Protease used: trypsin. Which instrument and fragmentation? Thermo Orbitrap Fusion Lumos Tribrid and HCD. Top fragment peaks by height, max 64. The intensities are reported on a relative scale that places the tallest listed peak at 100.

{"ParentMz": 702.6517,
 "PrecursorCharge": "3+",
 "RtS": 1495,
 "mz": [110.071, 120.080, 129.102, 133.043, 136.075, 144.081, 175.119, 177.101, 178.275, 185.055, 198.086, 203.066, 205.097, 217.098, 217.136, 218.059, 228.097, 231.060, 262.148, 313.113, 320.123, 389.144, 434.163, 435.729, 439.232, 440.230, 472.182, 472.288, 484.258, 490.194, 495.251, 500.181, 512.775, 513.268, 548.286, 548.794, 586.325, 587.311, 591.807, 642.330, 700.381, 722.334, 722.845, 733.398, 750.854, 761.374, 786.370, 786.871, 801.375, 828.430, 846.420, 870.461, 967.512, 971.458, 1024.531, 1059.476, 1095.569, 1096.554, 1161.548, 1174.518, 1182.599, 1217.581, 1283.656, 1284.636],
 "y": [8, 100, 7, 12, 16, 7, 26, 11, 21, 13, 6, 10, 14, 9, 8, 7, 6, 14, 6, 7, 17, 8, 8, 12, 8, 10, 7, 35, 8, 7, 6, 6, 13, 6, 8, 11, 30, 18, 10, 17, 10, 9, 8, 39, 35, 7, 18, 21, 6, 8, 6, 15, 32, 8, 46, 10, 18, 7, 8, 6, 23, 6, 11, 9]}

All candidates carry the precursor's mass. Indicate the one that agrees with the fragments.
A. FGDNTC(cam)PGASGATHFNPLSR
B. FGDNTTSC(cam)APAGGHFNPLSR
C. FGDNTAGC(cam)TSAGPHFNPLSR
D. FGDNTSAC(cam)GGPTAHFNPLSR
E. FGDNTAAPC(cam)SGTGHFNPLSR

Choice C, FGDNTAGC(cam)TSAGPHFNPLSR. Matching b and y ions: 11 for A, 11 for B, 23 for C, 11 for D and 12 for E.

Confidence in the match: 0.99
Annotated peaks: 110.07 -> imm. H; 120.08 -> imm. F; 133.04 -> imm. C(cam); 175.12 -> y1+; 177.10 -> a2+; 205.10 -> b2+; 218.06 -> internal GC(cam); 262.15 -> y2+; 320.12 -> b3+; 434.16 -> b4+; 435.73 -> y7++; 472.29 -> y4+; 484.26 -> y8++; 512.78 -> y9++; 548.29 -> y10++; 586.33 -> y5+; 591.81 -> y11++; 642.33 -> y12++; 722.33 -> y13++; 733.40 -> y6+; 750.85 -> y14++; 786.37 -> y15++; 786.87 -> y15++ isotope; 870.46 -> y7+; 967.51 -> y8+; 1024.53 -> y9+; 1095.57 -> y10+; 1182.60 -> y11+; 1283.66 -> y12+